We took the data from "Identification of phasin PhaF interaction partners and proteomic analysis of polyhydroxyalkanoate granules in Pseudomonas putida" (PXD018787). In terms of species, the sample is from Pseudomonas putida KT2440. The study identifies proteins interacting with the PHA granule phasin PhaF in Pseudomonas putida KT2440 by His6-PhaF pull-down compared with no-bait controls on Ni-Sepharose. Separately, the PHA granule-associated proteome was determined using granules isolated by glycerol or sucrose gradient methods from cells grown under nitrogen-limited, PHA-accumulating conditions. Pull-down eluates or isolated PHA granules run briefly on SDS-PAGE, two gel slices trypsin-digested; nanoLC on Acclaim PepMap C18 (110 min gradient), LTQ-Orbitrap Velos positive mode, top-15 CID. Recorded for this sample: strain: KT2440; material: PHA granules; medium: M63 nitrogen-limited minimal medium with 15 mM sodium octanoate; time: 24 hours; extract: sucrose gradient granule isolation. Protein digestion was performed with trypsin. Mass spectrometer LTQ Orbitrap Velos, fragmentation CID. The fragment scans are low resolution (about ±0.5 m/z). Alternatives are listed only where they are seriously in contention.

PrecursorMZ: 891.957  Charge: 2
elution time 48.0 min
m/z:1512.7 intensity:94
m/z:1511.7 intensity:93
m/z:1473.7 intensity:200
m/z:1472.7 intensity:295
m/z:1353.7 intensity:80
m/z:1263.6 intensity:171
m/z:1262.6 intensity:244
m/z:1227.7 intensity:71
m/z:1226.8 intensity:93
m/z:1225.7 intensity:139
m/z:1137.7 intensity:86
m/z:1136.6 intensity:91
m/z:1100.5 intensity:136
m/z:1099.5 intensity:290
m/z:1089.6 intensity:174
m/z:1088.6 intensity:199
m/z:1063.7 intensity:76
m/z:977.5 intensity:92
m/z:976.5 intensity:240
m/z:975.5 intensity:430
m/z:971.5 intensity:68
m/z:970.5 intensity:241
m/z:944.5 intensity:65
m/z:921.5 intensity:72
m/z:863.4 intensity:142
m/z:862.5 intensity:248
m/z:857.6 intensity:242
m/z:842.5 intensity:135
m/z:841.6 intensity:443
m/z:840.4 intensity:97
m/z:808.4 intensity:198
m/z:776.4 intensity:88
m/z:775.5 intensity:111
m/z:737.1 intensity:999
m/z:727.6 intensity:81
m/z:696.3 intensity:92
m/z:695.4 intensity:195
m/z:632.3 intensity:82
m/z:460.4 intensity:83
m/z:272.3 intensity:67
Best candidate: GSE[Carbamidomethyl]VGAHILSGAVFEPR 0.50 or [Carbamidomethyl]-GSEVGAHILSGAVFEPR 0.10
Positional isomers that this scan does not fully resolve.
Measured neutral mass: 1781.899 Da
Marked peaks, taking the likeliest candidate: y9+ 975.5; y8+ 862.5; y9+ iso1 976.5; y10+ 1088.6; b8+ 808.4; b7+ 695.4; y10+ iso1 1089.6; y8+ iso1 863.4; y11+ 1225.7; y7+ 775.5; b15+ iso1 1512.7; y11+ iso1 1226.8; b15+ 1511.7; b7+ iso1 696.3; b12+ 1136.6; y13+ 1353.7; b9+ 921.5; y2+ 272.3